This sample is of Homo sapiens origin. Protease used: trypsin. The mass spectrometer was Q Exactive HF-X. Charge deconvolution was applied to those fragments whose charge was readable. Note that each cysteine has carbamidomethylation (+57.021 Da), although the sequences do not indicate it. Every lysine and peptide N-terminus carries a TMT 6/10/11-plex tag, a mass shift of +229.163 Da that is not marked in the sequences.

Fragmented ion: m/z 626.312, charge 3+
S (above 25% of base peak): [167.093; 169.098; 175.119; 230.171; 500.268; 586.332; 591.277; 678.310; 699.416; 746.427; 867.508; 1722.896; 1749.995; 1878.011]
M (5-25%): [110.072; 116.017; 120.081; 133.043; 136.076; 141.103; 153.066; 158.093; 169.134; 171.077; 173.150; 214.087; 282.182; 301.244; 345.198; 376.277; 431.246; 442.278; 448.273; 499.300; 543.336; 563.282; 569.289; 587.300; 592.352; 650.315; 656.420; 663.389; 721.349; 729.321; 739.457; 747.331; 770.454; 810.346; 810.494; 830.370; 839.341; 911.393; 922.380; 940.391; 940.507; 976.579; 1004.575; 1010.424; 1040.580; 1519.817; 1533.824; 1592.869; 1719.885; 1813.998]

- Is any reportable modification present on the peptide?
  The answer is no.

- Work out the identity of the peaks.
    133.043 immonium C(cam)
  158.093 y1-NH3
  175.119 y1
  230.171 cleaved tag
  282.182 PAL internal
  431.246 b3
  442.278 y4
  499.300 y5
  563.282 a4
  586.332 y6
  591.277 b4
  650.315 a5
  678.310 b5
  699.416 y7
  770.454 y8
  867.508 y9
  1010.424 b8

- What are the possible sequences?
  1) GSGCSCTAPALSGPVAR: 0.99

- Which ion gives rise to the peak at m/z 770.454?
  Ion y8 is the peak at m/z 770.454: the last 8 residues (ALSGPVAR), charge 1+.

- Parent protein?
  Brefeldin A-inhibited guanine nucleotide-exchange protein 3 (ARFGEF3, Q5TH69), residues 304 to 320.